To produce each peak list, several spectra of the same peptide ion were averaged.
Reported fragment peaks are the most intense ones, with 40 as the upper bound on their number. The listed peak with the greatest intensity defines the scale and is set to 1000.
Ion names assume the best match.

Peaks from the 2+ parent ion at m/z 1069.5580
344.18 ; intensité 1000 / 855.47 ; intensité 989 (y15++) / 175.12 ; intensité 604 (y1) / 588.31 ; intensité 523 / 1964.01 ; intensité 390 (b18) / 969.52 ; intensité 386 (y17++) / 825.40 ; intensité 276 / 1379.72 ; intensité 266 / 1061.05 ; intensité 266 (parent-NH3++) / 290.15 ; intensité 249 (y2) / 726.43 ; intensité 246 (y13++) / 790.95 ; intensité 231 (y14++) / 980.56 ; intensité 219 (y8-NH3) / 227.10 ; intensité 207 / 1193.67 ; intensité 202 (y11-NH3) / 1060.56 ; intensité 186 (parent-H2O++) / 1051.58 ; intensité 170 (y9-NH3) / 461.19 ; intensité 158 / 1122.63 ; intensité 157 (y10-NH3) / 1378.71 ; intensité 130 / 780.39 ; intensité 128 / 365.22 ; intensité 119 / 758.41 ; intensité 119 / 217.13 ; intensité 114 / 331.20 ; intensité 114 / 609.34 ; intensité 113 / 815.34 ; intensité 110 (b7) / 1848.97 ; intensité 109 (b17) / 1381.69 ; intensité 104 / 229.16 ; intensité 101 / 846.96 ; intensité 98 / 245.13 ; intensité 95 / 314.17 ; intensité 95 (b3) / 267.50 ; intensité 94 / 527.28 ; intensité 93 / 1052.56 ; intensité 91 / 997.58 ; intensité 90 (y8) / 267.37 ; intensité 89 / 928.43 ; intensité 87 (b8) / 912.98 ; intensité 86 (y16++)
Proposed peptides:
1. AEIDEEQLAAAPVIIREDR, 0.80
2. AEIN[+0.9840]EEQLAAAPVIIREDR, 0.05

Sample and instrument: This one is from Escherichia coli. Fragmented using HCD.